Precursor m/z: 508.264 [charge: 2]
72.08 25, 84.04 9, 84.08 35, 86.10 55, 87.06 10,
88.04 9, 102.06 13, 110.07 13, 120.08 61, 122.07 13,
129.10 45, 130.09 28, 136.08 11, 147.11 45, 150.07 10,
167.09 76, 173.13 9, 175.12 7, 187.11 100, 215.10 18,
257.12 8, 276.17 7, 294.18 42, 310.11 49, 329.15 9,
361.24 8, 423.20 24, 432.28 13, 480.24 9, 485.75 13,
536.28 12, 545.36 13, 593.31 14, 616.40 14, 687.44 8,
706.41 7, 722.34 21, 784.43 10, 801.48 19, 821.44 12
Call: (cam)-HDIIGEFK
Certainty: 45%
Could also be: H(cam)DIIGEFK - 45%
Protein match: Synaptotagmin-1 (Syt1, P46096); Location: 237-244; Taxon: Mus musculus; Observed mass: 1014.513 Da
Peak identities (top candidate):
a1: 167.09
imm F: 120.08
imm L/I: 86.10
b2: 310.11
y1-18: 129.10
y1: 147.11
y2: 294.18
imm K-17: 84.08
y1-17: 130.09
b3: 423.20
b6: 722.34
imm E: 102.06
imm H: 110.07
b4: 536.28
y7: 821.44
y4: 480.24
imm E-18: 84.04
imm D: 88.04
y6: 706.41
y2-18: 276.17

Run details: In terms of species, the sample is from Mus musculus. Experimental condition: genotype: wild type. The protein sample was treated with trypsin for digestion. Instrument: Q Exactive Plus, HCD.